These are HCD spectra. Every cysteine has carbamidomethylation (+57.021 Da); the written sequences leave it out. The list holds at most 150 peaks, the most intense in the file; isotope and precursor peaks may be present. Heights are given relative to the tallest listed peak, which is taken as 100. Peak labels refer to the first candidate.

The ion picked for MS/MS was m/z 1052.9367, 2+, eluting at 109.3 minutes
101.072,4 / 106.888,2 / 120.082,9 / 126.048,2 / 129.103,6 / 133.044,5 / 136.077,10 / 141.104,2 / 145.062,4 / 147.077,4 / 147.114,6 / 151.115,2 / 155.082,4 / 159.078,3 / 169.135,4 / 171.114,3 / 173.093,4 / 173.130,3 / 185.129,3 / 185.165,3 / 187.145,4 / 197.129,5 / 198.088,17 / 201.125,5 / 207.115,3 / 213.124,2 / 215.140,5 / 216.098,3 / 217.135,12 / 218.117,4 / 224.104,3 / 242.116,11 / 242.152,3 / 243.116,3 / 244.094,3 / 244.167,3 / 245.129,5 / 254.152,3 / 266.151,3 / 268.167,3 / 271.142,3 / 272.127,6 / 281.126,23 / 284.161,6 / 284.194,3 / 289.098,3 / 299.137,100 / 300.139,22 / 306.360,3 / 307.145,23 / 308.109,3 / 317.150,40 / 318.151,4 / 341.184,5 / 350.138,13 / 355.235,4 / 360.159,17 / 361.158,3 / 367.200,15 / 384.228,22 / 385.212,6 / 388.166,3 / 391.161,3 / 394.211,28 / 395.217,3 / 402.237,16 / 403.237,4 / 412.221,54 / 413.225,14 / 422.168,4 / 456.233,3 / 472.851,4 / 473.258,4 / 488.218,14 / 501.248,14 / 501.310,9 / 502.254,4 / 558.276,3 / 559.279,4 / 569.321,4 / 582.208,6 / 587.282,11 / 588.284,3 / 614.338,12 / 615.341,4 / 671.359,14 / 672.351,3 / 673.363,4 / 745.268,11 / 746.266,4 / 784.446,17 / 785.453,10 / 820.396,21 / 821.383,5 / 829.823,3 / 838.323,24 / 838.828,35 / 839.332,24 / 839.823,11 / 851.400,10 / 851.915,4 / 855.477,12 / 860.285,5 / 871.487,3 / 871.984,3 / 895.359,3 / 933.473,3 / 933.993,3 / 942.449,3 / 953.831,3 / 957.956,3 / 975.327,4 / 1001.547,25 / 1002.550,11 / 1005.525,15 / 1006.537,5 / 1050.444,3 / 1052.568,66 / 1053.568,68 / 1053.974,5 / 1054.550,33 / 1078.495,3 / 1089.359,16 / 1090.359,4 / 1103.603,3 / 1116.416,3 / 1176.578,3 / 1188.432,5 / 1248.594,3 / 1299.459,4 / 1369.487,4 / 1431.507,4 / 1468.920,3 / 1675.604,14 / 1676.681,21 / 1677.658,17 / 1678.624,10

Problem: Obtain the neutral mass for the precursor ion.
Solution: With 1.00728 as the proton mass, (m/z − 1.00728) × 2 = 2103.859 Da.

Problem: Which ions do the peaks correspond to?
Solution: Q immonium (101.072), F immonium (120.082), y1-H2O (129.103), C(cam) immonium (133.044), Y immonium (136.077), b2 (145.062), y1 (147.114), b3-H2O (198.088), b3 (216.098), b4-H2O (299.137), b4-H2O M+1 (300.139), y2 (307.145), b4 (317.150), b4 M+1 (318.151), int(PFD) (360.159), int(PFD) M+1 (361.158), int(FDQ) (391.161), b5-H2O (412.221), b5-H2O M+1 (413.225), y3 (422.168), int(PFDQ) (488.218), y4 (582.208), int(PFDQV) (587.282), int(PFDQV) M+1 (588.284), y5 (745.268), y5 M+1 (746.266), y13-NH3++ (829.823), y13++ (838.323), y13++ M+1 (838.828), y13++ M+2 (839.332), y6 (860.285), y7 (975.327), y8 (1089.359), y8 M+1 (1090.359), y9 (1188.432), y10-NH3 (1299.459), y11 (1431.507), y13 (1675.604)

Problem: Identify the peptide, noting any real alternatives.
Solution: GSATIPFDQVNDDYCDCK
Confidence in the match: very high

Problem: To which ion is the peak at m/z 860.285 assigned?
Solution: m/z 860.285 = y6; the last 6 residues (DYCDCK), charge 1+.

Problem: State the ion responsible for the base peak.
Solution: The ion b4-H2O accounts for m/z 299.137: the first 4 residues (GSAT), charge 1+ after loss of water.

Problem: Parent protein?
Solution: Glucosidase 2 subunit beta (PRKCSH, P14314), residues 42 to 59.